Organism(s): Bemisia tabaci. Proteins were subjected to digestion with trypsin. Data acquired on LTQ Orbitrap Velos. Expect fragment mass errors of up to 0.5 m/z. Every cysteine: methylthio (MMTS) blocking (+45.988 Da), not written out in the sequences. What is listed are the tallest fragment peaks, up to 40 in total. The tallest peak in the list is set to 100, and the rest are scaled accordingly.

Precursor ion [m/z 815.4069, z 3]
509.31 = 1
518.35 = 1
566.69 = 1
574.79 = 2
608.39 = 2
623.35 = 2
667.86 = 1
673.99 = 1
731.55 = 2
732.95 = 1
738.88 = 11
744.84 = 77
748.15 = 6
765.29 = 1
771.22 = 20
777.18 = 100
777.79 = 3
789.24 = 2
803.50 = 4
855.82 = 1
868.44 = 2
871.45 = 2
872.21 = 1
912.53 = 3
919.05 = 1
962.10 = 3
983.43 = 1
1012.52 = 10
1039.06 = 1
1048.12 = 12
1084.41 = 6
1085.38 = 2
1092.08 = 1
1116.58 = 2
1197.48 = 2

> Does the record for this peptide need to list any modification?
Modifications to report: none.

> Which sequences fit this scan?
DPHATVLSAMSHLTDFLSTTATK
Confidence in the match: 99%

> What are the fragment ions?
738.88 -> y21-H2O+++; 744.84 -> y21+++; 771.22 -> y22-H2O+++; 777.18 -> y14++ or y22+++; 868.44 -> y8; 912.53 -> y17++; 962.10 -> y18++; 1012.52 -> y19++; 1048.12 -> y20++; 1084.41 -> y10; 1085.38 -> y10 isotope

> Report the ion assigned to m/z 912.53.
The peak at m/z 912.53 comes from y17++, that is, the last 17 residues (LSAMSHLTDFLSTTATK), charge 2+.

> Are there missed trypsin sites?
Zero.

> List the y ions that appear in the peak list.
y8, y10, y17, y18, y19, y20 and y21.